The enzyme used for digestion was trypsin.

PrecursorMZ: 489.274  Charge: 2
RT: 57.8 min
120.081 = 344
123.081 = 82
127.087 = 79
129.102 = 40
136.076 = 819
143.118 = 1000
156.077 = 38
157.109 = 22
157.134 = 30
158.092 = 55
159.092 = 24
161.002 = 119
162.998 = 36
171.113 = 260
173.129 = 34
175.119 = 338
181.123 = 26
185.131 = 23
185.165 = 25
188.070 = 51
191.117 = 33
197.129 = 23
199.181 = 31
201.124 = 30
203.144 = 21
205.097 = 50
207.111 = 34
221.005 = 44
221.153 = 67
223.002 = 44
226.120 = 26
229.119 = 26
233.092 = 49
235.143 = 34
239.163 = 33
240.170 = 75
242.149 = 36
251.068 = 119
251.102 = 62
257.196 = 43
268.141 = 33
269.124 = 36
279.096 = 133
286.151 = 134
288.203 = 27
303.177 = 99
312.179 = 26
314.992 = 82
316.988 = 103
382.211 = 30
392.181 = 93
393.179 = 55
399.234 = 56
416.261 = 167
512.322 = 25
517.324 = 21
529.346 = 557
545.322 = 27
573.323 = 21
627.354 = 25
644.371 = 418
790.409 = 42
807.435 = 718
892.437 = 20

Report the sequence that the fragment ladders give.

With m/z 489.274 and charge 2+, the precursor has a neutral mass of 976.533 Da.

The y ladder begins at 19.018 (water plus a proton) and is read from the C-terminus:
y1 175.119: +156.101 = R
y2 303.177: +128.058 = Q
y3 416.261: +113.084 = L/I
y4 529.346: +113.085 = L/I
y5 644.371: +115.025 = D
y6 807.435: +163.064 = Y
Delta mass, final y ion to intact peptide (MH+): 170.11 = maybe A + V, or G + L/I; order not shown

Combined: {170.11}YDLLQR. These steps give only the mass of each gap. L stands for leucine or isoleucine, which have the same mass.

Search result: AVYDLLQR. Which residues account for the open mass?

- AV: calculated 170.106, observed 170.11
The whole peptide comes to 976.534 Da, against 976.533 measured.

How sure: 0.99
Peak labels: 136.076 imm Y, 143.118 a2, 157.109 y1-18, 158.092 y1-17, 171.113 b2, 175.119 y1, 201.124 int. DL-28, 229.119 int. DL, 242.149 int. LQ, 251.102 int. YD-28, 279.096 int. YD, 286.151 y2-17, 303.177 y2, 392.181 int. YDL, 399.234 y3-17, 416.261 y3, 512.322 y4-17, 529.346 y4, 644.371 y5, 790.409 y6-17, 807.435 y6